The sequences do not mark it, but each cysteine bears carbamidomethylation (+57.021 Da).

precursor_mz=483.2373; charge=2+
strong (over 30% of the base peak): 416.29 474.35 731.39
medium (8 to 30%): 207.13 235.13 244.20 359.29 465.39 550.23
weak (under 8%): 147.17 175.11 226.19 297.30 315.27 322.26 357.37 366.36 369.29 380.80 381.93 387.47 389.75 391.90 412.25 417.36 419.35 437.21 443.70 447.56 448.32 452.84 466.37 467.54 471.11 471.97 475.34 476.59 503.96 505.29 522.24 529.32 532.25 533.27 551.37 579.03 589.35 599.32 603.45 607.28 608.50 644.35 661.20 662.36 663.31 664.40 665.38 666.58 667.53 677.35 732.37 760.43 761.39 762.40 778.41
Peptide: AYSDIGPSR (prob. 99%)
Formula: C41H64N12O15 | Error: -1.4 ppm | Cleavages seen: 5 of 8 | Observed mass: 964.460 Da
Annotated peaks: a2 at 207.13, b2 at 235.13, y2-18 at 244.20, b3 at 322.26, y3 at 359.29, y7^2+ at 366.36, y4 at 416.29, y4 iso1 at 417.36, b4 at 437.21, precursor-18^2+ at 474.35, a5 at 522.24, y5 at 529.32, b5-18 at 532.25, b5-18 iso1 at 533.27, b5 at 550.23, b5 iso1 at 551.37, b6-18 at 589.35, b6 at 607.28, y6 at 644.35, y7 at 731.39, y7 iso1 at 732.37

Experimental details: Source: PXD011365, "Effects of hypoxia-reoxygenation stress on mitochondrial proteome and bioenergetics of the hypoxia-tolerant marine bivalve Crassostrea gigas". The sample was taken from Magallana gigas. Enzymatic digestion was performed using trypsin. Fragments were measured at unit resolution, so match them within 0.5 m/z.